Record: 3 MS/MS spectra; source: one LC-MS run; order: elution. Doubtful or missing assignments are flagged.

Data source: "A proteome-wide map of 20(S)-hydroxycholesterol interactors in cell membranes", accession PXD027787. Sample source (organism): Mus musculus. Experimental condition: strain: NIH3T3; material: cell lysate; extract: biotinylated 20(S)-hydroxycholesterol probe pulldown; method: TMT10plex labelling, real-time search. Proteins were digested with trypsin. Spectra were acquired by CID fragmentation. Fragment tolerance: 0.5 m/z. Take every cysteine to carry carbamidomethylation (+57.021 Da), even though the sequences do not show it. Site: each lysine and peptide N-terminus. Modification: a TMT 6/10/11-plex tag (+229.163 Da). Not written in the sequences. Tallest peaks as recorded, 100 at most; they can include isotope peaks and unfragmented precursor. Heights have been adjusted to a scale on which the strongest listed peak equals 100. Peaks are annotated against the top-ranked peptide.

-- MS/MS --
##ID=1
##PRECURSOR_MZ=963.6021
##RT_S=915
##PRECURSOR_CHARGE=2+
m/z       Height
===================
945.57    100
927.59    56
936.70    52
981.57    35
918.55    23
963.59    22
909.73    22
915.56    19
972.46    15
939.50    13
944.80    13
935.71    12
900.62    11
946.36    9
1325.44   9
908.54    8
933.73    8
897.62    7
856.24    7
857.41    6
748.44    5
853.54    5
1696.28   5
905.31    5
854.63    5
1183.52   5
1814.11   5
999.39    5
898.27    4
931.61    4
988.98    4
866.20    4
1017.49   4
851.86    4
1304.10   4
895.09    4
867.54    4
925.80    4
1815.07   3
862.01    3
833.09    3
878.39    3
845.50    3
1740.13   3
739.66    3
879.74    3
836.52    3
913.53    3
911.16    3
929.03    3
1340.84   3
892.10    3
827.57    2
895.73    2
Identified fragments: -
Peptide matches: none found

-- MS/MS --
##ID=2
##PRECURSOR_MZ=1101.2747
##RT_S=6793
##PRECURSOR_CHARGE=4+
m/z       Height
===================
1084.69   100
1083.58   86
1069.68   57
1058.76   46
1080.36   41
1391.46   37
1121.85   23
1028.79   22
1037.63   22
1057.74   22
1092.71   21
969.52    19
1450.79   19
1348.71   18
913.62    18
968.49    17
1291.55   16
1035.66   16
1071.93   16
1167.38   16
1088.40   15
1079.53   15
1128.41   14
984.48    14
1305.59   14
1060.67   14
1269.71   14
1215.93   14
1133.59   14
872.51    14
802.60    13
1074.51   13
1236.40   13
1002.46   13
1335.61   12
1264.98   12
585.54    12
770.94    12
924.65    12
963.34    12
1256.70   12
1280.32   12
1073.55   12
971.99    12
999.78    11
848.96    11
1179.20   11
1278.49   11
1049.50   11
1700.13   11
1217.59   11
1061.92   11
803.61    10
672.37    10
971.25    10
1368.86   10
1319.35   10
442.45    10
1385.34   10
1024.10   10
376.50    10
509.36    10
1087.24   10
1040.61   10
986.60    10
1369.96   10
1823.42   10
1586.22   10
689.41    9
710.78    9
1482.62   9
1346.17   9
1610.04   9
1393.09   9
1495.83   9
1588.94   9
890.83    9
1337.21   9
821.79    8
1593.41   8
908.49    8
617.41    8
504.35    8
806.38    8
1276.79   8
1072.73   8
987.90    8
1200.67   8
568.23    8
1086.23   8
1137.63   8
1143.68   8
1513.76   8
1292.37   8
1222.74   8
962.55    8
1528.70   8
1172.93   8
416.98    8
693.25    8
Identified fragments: -
Peptide matches: none found

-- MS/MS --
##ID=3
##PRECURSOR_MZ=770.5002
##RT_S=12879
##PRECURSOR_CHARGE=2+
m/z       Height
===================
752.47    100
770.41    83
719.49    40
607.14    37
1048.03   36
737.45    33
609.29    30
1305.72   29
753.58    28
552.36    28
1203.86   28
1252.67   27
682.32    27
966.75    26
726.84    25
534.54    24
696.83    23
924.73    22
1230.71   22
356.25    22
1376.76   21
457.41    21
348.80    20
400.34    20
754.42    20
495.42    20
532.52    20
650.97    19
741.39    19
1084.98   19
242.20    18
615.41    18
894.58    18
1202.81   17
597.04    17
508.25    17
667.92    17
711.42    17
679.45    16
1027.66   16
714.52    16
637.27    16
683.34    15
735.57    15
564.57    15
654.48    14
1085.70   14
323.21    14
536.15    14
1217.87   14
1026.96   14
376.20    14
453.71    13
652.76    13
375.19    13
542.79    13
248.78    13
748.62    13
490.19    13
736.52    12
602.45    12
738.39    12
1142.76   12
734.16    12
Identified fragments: -
Peptide matches: no peptide assigned